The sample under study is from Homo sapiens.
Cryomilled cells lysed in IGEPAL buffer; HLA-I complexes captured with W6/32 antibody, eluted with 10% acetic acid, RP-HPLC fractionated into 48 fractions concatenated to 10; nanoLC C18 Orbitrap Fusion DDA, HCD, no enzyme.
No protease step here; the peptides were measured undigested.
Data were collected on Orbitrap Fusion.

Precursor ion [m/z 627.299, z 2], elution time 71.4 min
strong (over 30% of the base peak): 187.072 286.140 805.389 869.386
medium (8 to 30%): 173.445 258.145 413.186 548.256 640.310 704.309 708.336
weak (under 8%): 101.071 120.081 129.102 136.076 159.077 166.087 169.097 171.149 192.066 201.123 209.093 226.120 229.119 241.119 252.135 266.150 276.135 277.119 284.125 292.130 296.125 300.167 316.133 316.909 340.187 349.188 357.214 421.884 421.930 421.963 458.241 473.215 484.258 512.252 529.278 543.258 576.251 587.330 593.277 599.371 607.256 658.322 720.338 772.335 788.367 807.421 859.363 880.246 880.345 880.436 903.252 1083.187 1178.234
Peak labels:
y1 +F 166.087
y6 772.335
y7 +P 869.386
b2 +GE 187.072
b3 +V 286.140
y2-H2O 276.135
y2-NH3 277.119
y6-CH4SO 708.336
y7-CH4SO 805.389
a2 159.077
a3 258.145
PA internal 169.097
EV-CO internal 201.123
EV internal 229.119
PPA internal 266.150
YQ internal 292.130
PAM(+15.99) internal 316.133
PPAM(+15.99) internal 413.186
PPAM(+15.99)Y internal 576.251
PAM(+15.99)YQ internal 607.256
PPAM(+15.99)YQ internal 704.309
Imm-Q 101.071
Imm-F 120.081
Imm-Y 136.076
Putative peptide: GEVVPPAM(+15.99)YQF (0.99)
Mods: oxidation on M8
Molecular formula: C58H84N12O17S
Share of listed intensity explained: 74%
Cleavages seen: 5 of 10
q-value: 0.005
Organism: Homo sapiens
Order not fixed by the main ion series: G1-E2, P6-Q10